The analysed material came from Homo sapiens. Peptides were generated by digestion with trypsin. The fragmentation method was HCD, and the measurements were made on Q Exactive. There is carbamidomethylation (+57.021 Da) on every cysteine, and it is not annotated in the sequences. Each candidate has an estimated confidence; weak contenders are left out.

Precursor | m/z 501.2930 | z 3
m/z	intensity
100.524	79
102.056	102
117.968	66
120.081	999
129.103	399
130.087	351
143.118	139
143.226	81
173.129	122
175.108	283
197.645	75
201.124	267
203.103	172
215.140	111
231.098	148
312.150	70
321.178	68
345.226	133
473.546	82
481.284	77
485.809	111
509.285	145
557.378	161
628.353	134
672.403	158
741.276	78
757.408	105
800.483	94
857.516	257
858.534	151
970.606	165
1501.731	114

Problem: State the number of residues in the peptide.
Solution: The peptide has 14 residues.

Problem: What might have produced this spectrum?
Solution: TTVTEIGKDVIGLR (prob. 99%)

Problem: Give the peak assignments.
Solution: 345.23 is y3, 557.38 is y5, 672.40 is y6, 857.52 is y8, 970.61 is y9, 485.81 is y9++, 203.10 is b2, 175.11 is a2, 102.06 is imm. E

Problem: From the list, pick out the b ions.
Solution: b2.

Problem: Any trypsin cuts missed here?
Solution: Yes, 1; the enzyme did not cut after K8.